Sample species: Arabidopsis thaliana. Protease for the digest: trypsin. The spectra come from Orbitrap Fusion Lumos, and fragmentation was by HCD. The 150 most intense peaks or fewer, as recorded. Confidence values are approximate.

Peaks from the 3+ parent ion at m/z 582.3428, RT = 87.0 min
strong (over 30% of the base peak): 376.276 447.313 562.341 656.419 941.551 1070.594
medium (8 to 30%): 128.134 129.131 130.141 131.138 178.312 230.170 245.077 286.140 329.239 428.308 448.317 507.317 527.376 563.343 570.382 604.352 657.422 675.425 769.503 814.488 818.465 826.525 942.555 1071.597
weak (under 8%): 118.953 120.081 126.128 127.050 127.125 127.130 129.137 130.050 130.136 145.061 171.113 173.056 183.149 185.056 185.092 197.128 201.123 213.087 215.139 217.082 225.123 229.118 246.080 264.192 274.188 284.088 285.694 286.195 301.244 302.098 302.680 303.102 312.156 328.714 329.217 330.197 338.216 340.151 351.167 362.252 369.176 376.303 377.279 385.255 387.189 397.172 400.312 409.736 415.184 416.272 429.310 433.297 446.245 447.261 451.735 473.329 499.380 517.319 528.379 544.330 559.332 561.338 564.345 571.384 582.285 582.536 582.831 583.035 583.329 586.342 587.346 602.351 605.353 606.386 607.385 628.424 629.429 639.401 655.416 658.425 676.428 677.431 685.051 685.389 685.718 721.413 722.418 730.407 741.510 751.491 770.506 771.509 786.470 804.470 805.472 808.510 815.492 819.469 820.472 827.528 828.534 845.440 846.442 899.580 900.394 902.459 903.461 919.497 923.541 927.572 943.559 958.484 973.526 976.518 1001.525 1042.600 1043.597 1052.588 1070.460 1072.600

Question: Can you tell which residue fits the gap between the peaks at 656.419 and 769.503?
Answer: A difference of 113.084 is observed; it matches leucine or isoleucine (L/I), residue mass 113.084.

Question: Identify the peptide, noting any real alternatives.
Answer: (+229.16)-VVVELGDEIDAK(+229.16) - secure

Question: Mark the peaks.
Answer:
376.276  y1
447.313  y2
562.341  y3
675.425  y4
338.216  y4(2+)
804.470  y5
919.497  y6
976.518  y7
329.239  b1
428.308  b2
527.376  b3
656.419  b4
769.503  b5
826.525  b6
941.551  b7
1070.594  b8
544.330  y3-H2O
451.735  y6-NH3(2+)
751.491  b5-H2O
808.510  b6-H2O
923.541  b7-H2O
1052.588  b8-H2O
301.244  a1
400.312  a2
499.380  a3
628.424  a4
741.510  a5
1042.600  a8
145.061  int GD-CO
171.113  int LG
173.056  int GD
201.123  int VE-CO
217.082  int DE-CO
229.118  int VE
245.077  int DE
284.088  int GDE-H2O
286.140  int LGD
302.098  int GDE
415.184  int ELGD
230.170  whole tag
126.128  tag reporter
127.125  tag reporter
127.130  tag reporter
128.134  tag reporter
129.131  tag reporter
129.137  tag reporter
130.136  tag reporter
130.141  tag reporter
131.138  tag reporter
246.080  int DE M+1
303.102  int GDE M+1
377.279  y1 M+1
429.310  b2 M+1
448.317  y2 M+1
528.379  b3 M+1
563.343  y3 M+1
564.345  y3 M+2
629.429  a4 M+1
657.422  b4 M+1
658.425  b4 M+2
676.428  y4 M+1
677.431  y4 M+2
770.506  b5 M+1
771.509  b5 M+2
805.472  y5 M+1
827.528  b6 M+1
828.534  b6 M+2
942.555  b7 M+1
943.559  b7 M+2
1043.597  a8 M+1
1071.597  b8 M+1
1072.600  b8 M+2
Likely co-fragmented peptide: (+229.16)-VSWQDGVLGTNC(+57.02)PIPPK(+229.16) (4+), giving b2 416.272, y2 473.329, y3 570.382, b3 602.351, b4 730.407, b5 845.440, b6 902.459, b7 1001.525